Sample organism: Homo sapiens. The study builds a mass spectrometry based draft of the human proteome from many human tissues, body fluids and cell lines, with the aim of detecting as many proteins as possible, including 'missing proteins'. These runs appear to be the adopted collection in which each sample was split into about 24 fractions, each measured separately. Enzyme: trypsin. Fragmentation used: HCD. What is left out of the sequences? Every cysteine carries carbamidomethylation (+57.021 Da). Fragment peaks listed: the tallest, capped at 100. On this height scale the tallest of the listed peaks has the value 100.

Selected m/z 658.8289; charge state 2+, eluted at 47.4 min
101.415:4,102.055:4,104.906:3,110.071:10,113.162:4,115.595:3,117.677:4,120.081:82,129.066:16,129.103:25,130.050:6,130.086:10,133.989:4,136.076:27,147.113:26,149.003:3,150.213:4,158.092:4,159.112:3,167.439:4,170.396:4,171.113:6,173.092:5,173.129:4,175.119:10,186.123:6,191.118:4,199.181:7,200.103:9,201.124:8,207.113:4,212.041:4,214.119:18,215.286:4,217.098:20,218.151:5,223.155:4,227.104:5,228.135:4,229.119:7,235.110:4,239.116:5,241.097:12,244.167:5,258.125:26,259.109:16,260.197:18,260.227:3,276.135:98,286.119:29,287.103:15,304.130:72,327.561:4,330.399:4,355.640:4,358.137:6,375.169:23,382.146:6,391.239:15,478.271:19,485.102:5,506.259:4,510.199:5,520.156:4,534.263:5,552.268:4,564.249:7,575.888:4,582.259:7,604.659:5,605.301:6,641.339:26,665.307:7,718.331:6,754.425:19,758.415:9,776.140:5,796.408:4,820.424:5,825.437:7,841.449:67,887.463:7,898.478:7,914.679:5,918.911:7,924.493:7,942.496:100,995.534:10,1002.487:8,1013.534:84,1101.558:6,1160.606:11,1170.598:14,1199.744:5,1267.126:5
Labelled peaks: y1 +K 147.113 | y2 +I 260.197 | y3 +M 391.239 | y4 +S 478.271 | y5 +Y 641.339 | y6 +L 754.425 | y7 +S 841.449 | y8 +T 942.496 | y9 +A 1013.534 | y10 +F 1160.606 | b2 +[Acetyl]-NF 304.130 | b3 +A 375.169 | y1-H2O 129.103 | y1-NH3 130.086 | y8-H2O 924.493 | y9-H2O 995.534 | b2-H2O 286.119 | b2-NH3 287.103 | b3-NH3 358.137 | a1 129.066 | a2 276.135 | int. AT 173.092 | int. SL-CO 173.129 | int. SL 201.124 | int. YSM 382.146 | imm. F 120.081 | imm. Y 136.076
Plausible peptides:
1) [Acetyl]-NFATSLYSMIK: 0.99
Modifications: acetylation on the N-terminus; Mass error: -3.8 ppm; Source protein: Annexin A5 (ANXA5, P08758); Residues: 291-301